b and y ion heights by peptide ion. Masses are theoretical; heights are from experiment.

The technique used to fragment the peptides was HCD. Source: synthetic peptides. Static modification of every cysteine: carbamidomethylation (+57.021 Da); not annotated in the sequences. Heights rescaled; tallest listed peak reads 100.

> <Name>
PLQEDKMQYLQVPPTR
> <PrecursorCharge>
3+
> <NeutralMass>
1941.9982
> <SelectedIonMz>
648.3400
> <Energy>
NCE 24
peak 211.144 18 b2
peak 235.640 18 y4^2+
peak 470.272 100 y4
peak 567.268 9 b9^2+
peak 569.341 27 y5
peak 623.810 18 b10^2+
peak 687.840 27 b11^2+
peak 697.399 36 y6
peak 737.374 27 b12^2+
peak 810.483 9 y7
peak 866.938 36 y14^2+
peak 923.480 9 y15^2+

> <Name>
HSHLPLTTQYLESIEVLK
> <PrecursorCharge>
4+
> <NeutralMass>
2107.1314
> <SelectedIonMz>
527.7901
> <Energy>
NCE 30
peak 147.113 24 y1
peak 225.098 3 b2
peak 260.197 21 y2
peak 286.651 11 b5^2+
peak 343.193 21 b6^2+
peak 359.265 13 y3
peak 362.157 8 b3
peak 393.716 21 b7^2+
peak 444.240 24 b8^2+
peak 475.241 29 b4
peak 488.308 24 y4
peak 508.270 100 b9^2+
peak 572.294 3 b5
peak 589.801 50 b10^2+
peak 601.392 11 y5
peak 685.378 16 b6
peak 688.424 55 y6
peak 710.865 3 b12^2+
peak 786.426 5 b7
peak 817.467 97 y7
peak 875.444 3 b15^2+
peak 887.473 5 b8
peak 930.551 24 y8
peak 1015.532 16 b9
peak 1093.614 8 y9

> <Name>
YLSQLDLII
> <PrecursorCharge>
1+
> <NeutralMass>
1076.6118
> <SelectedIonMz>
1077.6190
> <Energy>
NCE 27
peak 277.155 30 b2
peak 492.245 36 b4
peak 605.329 23 b5
peak 720.356 87 b6
peak 833.440 100 b7
peak 946.524 29 b8

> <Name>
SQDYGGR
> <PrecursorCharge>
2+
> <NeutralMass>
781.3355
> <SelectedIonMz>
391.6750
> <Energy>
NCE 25
peak 175.119 2 y1
peak 216.098 31 b2
peak 226.616 2 y4^2+
peak 232.140 2 y2
peak 289.162 15 y3
peak 331.125 8 b3
peak 348.159 3 y6^2+
peak 452.225 32 y4
peak 567.252 100 y5
peak 695.311 1 y6

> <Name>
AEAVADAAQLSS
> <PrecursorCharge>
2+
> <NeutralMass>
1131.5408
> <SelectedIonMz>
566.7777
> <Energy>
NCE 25
peak 106.050 30 y1
peak 193.082 100 y2
peak 201.087 64 b2
peak 272.124 62 b3
peak 306.166 14 y3
peak 371.193 43 b4
peak 434.225 7 y4
peak 442.230 14 b5
peak 505.262 15 y5
peak 557.257 29 b6
peak 576.299 6 y6
peak 628.294 21 b7
peak 699.331 22 b8
peak 762.363 9 y8
peak 827.389 49 b9
peak 932.468 8 y10
peak 940.473 31 b10
peak 1027.505 5 b11

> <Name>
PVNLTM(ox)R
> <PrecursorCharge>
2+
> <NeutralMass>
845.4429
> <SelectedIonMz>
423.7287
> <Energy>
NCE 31
peak 175.119 7 y1
peak 197.128 36 b2
peak 311.171 20 b3
peak 322.154 3 y2
peak 423.202 16 y3
peak 536.286 15 y4
peak 650.329 100 y5
peak 749.397 39 y6

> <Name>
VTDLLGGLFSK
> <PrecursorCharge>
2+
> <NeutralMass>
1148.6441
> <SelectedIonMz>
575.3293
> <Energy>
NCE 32
peak 147.113 4 y1
peak 201.123 38 b2
peak 234.145 16 y2
peak 316.150 47 b3
peak 381.213 22 y3
peak 429.234 15 b4
peak 494.297 6 y4
peak 542.318 3 b5
peak 551.319 14 y5
peak 608.340 100 y6
peak 721.424 68 y7
peak 834.508 25 y8
peak 949.535 67 y9
peak 1050.583 28 y10

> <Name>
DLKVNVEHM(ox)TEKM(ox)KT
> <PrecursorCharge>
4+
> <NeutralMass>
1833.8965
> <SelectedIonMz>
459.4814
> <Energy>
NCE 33
peak 120.066 43 y1
peak 229.118 26 b2
peak 248.160 27 y2
peak 262.149 3 y4^2+
peak 285.666 10 b5^2+
peak 346.497 6 y8^3+
peak 357.213 14 b3
peak 377.194 10 y6^2+
peak 395.196 20 y3
peak 422.534 4 y10^3+
peak 450.712 15 y7^2+
peak 456.282 40 b4
peak 460.548 4 y11^3+
peak 468.251 10 b8^2+
peak 519.241 73 y8^2+
peak 523.291 15 y4
peak 536.269 66 y13^3+
peak 541.769 8 b9^2+
peak 570.325 100 b5
peak 572.620 5 b14^3+
peak 573.964 4 y14^3+
peak 583.763 34 y9^2+
peak 633.297 17 y10^2+
peak 669.393 23 b6
peak 690.318 21 y11^2+
peak 739.853 18 y12^2+
peak 753.381 20 y6
peak 794.379 4 b13^2+
peak 798.436 5 b7
peak 900.417 8 y7